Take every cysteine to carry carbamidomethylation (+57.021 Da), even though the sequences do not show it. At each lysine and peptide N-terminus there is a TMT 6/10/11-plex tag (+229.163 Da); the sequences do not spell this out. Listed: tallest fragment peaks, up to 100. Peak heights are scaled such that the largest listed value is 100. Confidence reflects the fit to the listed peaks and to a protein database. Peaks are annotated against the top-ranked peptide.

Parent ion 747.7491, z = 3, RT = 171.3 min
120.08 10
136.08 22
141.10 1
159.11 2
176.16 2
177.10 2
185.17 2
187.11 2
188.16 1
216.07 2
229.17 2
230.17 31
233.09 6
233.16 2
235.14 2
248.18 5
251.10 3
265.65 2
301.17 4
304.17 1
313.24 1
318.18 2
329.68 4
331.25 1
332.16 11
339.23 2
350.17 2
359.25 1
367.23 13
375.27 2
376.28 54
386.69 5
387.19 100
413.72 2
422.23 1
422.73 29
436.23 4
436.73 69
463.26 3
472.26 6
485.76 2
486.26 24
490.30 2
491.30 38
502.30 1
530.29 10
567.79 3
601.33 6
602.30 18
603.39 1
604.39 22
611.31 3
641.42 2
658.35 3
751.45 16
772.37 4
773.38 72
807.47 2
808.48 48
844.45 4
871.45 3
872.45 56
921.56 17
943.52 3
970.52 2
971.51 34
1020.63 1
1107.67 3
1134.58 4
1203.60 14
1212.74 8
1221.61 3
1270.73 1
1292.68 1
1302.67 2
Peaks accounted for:
y1 +K 376.28
y2 +D 491.30
y3 +I 604.39
y4 +F 751.45
y5 +G 808.48
y6 +I 921.56
y7 +V 1020.63
y8 +S 1107.67
y9 +Y 1270.73
b1 +H 367.23
b2 +Y 530.29
b2++ 265.65
b3 +A 601.33
b3++ 301.17
b4 +G 658.35
b4++ 329.68
b5 +D 773.38
b5++ 387.19
b6 +V 872.45
b6++ 436.73
b7 +V 971.51
b7++ 486.26
b8 +Y 1134.58
b8++ 567.79
b9 +S 1221.61
b9++ 611.31
y1-NH3 359.25
b9-H2O 1203.60
b9-H2O++ 602.30
b10-H2O 1302.67
a1 339.23
a2 502.30
a6 844.45
a7 943.52
int SV-CO 159.11
int SV 187.11
int YS-H2O 233.09
int YS 251.10
int IGF 318.18
int VYS-H2O 332.16
int VYS 350.17
int YSVI 463.26
immonium F 120.08
immonium Y 136.08
tag ion 230.17
What it could be:
  HYAGDVVYSVIGFIDK (99%)
PTMs: only the fixed ones
Chemical formula: C100[13C]8H163N21[15N]2O28
Calculated monoisotopic mass: 2240.2247 Da
Mass error: +0.3 ppm
Matched intensity: 88%
Backbone bonds with an ion: 15 of 15
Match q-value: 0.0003

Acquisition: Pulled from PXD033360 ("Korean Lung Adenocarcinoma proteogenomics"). Sample species: Homo sapiens. Conditions of this sample: material: lung tissue; clinical group: never-smoker lung adenocarcinoma without EGFR or ALK alteration; extract: tryptic peptides, high-pH reversed-phase fraction, global proteome; fraction: 15. The protease here was trypsin. Instrument: Q Exactive; fragmentation: HCD.